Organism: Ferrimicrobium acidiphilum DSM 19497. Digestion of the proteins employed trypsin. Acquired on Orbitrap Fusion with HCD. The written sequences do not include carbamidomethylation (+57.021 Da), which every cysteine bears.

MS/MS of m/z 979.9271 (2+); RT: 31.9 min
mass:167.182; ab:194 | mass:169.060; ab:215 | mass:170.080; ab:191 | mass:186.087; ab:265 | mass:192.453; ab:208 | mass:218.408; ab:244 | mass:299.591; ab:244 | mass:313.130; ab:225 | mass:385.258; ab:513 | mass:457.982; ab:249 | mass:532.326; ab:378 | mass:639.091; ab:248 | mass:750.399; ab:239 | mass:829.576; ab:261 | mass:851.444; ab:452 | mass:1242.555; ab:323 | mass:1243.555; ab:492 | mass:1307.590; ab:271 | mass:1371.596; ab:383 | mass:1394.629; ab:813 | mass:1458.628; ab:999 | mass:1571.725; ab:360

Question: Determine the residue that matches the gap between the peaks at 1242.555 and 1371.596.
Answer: Gap 129.041: glutamate (E), residue mass 129.043.

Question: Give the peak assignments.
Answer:
b2-NH3+	169.060
b2+	186.087
y3+	385.258
y4+	532.326
y6+	750.399
y7+	851.444
y10+	1242.555
y10+ isotope	1243.555
y11-CH4SO+	1307.590
y11+	1371.596
y12-CH4SO+	1394.629
y12+	1458.628
y13+	1571.725

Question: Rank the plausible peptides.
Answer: GQSDISEDEM(ox)TAM(ox)FPLR, very strong

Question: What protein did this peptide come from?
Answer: NADH-quinone oxidoreductase subunit I (nqo9, A0A0D8FXH4), residues 195 to 211.

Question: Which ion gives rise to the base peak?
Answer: Peak m/z 1458.628 -> y12+: the last 12 residues (SEDEMTAMFPLR), charge 1+.

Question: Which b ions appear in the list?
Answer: b2.